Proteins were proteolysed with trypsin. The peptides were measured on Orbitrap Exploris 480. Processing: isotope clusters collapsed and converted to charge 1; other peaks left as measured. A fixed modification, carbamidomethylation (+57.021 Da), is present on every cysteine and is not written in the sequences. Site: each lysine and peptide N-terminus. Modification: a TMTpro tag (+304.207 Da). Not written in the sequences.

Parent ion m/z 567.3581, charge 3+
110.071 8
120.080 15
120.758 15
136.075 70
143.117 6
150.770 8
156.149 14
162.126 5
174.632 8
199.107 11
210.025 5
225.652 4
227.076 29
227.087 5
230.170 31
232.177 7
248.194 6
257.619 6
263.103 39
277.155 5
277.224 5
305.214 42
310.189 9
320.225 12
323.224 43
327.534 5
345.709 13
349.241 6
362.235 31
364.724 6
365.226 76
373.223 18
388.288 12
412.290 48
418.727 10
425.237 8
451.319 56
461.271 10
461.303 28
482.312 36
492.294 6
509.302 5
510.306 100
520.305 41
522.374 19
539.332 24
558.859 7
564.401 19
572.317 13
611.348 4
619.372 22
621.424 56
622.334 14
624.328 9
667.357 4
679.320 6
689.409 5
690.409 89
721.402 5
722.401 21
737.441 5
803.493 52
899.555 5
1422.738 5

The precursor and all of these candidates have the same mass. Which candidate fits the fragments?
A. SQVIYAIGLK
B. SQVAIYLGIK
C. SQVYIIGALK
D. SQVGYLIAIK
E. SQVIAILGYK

Final answer: B, SQVAIYLGIK.

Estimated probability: 99%
Marked peaks: immonium Y 136.075 | tag ion 305.214 | y1 451.319 | int. AIYL 461.271 | b2 520.305 | y2 564.401 | b3 619.372 | y3 621.424 | b4 690.409 | b5 803.493